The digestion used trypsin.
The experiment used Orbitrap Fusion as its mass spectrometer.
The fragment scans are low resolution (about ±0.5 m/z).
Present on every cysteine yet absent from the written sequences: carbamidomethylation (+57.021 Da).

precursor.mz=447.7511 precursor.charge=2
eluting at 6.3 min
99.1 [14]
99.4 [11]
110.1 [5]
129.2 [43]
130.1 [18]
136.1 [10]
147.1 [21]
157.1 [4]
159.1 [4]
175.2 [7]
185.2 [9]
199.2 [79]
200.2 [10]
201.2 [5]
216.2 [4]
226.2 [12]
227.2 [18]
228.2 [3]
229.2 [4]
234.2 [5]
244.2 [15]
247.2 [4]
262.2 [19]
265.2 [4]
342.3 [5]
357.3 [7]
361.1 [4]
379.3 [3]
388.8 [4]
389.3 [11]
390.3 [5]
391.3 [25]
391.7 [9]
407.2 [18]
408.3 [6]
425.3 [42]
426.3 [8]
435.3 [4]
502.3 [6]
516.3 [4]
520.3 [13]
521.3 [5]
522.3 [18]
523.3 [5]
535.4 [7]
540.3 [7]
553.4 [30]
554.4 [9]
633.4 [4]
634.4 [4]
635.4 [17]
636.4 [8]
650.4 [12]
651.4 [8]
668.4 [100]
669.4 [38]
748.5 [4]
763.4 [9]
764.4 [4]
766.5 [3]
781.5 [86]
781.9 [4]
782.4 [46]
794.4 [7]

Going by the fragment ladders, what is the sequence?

The precursor appears at m/z 447.7511 with charge 2+; its neutral mass is 893.488 Da.

y ions in order from the C-terminus, measured from water plus a proton (19.018):
y1 147.1: +128.1 = K/Q
y2 262.2: +115.1 = D
y3 425.3: +163.1 = Y
y4 553.4: +128.1 = K/Q
y5 668.4: +115.0 = D
y6 781.5: +113.1 = L/I
Last y -> MH+ (whole peptide): 113.0 = L/I

The b series is read from the N-terminus and starts from a proton (1.007):
b2 227.2: +226.2 = maybe E + P, or L/I + L/I; order not shown
b3 342.3: +115.1 = D
b5 633.4: +291.1 = maybe C(+57.02) + M, or K/Q + Y; order not shown
b6 748.5: +115.1 = D
Spacing between the final b ion and MH+ minus water: 128.0 = K/Q

The match is the peptide ILDKYDK. Its calculated mass is 893.486 Da. The masses do not tell L from I or K from Q, so that choice is not read from the ladders.

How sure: very high, 99%
Fragment ions: 129.2 y1-H2O, 136.1 imm(Y), 147.1 y1, 199.2 a2, 227.2 b2, 244.2 y2-H2O, 262.2 y2, 342.3 b3, 391.3 y6^2, 407.2 y3-H2O, 425.3 y3, 426.3 y3+i, 535.4 y4-H2O, 553.4 y4, 554.4 y4+i, 633.4 b5, 650.4 y5-H2O, 668.4 y5, 669.4 y5+i, 748.5 b6, 763.4 y6-H2O, 781.5 y6